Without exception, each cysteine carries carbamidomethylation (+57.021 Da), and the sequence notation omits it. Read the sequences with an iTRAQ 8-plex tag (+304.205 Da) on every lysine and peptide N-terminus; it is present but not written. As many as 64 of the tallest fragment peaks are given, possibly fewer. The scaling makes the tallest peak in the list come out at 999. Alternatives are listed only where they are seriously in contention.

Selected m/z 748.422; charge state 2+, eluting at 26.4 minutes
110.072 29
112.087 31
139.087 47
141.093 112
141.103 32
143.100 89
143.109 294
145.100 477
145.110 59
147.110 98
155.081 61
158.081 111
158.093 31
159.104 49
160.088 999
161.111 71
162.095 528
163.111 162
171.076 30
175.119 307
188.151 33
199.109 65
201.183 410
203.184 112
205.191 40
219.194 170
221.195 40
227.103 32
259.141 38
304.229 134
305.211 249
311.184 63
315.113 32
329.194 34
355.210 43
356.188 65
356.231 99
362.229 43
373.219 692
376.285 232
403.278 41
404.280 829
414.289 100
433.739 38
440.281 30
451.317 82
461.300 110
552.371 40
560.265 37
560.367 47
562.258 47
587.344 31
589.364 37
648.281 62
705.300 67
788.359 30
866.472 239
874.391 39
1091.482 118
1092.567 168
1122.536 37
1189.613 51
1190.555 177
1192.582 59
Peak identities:
y1 451.32
y2 552.37
y5 866.47
y5²⁺ 433.74
y7 1092.57
b1 404.28
a1 376.29
whole tag 305.21
ID: VPEPGCTK (0.95)
Modified residues: only the fixed ones
Molecular formula: C51[13C]14H110N16[15N]2O19S
Calculated monoisotopic mass: 1494.8326 Da
Bonds covered: 4 of 7
Measured neutral mass: 1494.829 Da
Order not shown by the fragments: P2-E3, P4-C6
Looks chimeric with: VGVTEGCDPTR, charge 2, m/z 747.88; its peaks: y1 175.12, y3 373.22, b2 461.30, b3 560.37, y5 648.28, y6 705.30, y10 1091.48, b8 1122.54

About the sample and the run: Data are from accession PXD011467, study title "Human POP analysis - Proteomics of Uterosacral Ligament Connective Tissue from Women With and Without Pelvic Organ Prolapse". The sample was sourced from Homo sapiens. Conditions of this sample: material: uterosacral ligament connective tissue. Protease for the digest: trypsin. Instrument: Q Exactive.